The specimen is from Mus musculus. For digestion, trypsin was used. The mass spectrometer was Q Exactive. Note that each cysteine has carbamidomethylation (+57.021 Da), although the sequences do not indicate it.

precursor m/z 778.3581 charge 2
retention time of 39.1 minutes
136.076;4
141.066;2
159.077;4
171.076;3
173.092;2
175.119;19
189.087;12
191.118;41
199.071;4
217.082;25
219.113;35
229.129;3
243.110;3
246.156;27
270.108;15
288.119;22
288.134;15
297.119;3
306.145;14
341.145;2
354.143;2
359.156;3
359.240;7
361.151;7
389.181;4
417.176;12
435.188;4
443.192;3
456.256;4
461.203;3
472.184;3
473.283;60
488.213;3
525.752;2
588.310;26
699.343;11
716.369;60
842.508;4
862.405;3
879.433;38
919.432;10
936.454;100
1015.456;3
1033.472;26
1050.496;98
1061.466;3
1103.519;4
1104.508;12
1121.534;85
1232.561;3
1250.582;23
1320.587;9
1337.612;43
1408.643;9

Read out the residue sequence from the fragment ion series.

From precursor m/z 778.3581 and charge 2+, the neutral mass comes to 1554.702 Da.

Starting from water plus a proton (19.018), the y series reads from the C-terminus:
y1 175.119: +156.101 = R
y2 246.156: +71.037 = A
y3 359.240: +113.084 = L/I
y4 473.283: +114.043 = N
y5 588.310: +115.027 = D
y6 716.369: +128.059 = Q
y7 879.433: +163.064 = Y
y8 936.454: +57.021 = G
y9 1050.496: +114.042 = N
y10 1121.534: +71.038 = A
y11 1250.582: +129.048 = E
y12 1337.612: +87.030 = S
y13 1408.643: +71.031 = A
Taking the last y ion from MH+ leaves 147.07 = F

Reading the b ions from the N-terminus, with a proton (1.007) as the start:
b2 219.113: +218.106 = a gap that could be A + F
b3 306.145: +87.032 = S
b4 435.188: +129.043 = E

The match is FASEANGYQDNIAR (calculated mass 1554.706 Da). The steps do not tell L from I, so the letters chosen there are not shown by the ladders.

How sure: 0.99
Annotation: 936.454 is y8, 1050.496 is y9, 1121.534 is y10, 473.283 is y4, 716.369 is y6, 1337.612 is y12, 191.118 is a2, 879.433 is y7, 219.113 is b2, 246.156 is y2, 1033.472 is y9-NH3, 588.310 is y5, 217.082 is internal SE, 1250.582 is y11, 288.119 is internal ASE, 175.119 is y1, 270.108 is internal ASE-H2O, 288.134 is b3-H2O, 306.145 is b3, 417.176 is b4-H2O, 189.087 is internal SE-CO, 1104.508 is y10-NH3, 699.343 is y6-NH3, 919.432 is y8-NH3, 1320.587 is y12-NH3, 1408.643 is y13, 359.240 is y3, 456.256 is y4-NH3, 136.076 is Y immonium, 435.188 is b4, 199.071 is internal SE-H2O, 1103.519 is y10-H2O, 159.077 is internal AS, 1232.561 is y11-H2O, 488.213 is b5-H2O, 862.405 is y7-NH3, 359.156 is internal ASEA, 229.129 is y2-NH3, 243.110 is internal ANG, 525.752 is y9²⁺, 141.066 is internal AS-H2O